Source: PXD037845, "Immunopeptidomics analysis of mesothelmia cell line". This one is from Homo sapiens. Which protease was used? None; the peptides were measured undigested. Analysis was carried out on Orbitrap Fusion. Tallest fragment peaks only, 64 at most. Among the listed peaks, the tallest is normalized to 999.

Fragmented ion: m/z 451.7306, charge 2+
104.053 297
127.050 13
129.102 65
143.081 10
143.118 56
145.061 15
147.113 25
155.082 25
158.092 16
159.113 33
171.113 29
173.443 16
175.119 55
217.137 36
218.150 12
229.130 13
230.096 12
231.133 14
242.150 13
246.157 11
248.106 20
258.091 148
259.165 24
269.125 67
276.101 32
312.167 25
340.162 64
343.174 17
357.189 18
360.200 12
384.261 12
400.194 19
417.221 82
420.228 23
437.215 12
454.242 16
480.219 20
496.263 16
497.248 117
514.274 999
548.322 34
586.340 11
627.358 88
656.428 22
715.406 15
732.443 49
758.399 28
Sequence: GSMLPGNAR
ID confidence: secure, 99%
Mods: none
Mass error: +2.9 ppm
Backbone bonds with an ion: 7 of 8
Source protein: Circadian locomoter output cycles protein kaput (CLOCK, O15516)
Residues: 58-66
Taxon: Homo sapiens
Neutral mass: 901.447 Da
Residues whose order the peaks leave open: G1-S2
Fragment assignments: 514.274 is y5 | 104.053 is Imm-M | 258.091 is b3-H2O | 497.248 is y5-NH3 | 627.358 is y6 | 417.221 is y4 | 269.125 is int PGN | 340.162 is int PGNA | 175.119 is y1 | 276.101 is b3 | 758.399 is y7 | 155.082 is int PG | 248.106 is a3 | 400.194 is y4-NH3 | 343.174 is y3-NH3 | 158.092 is y1-NH3 | 145.061 is b2 | 229.130 is y2-NH3 | 127.050 is b2-H2O | 360.200 is y3 | 246.157 is y2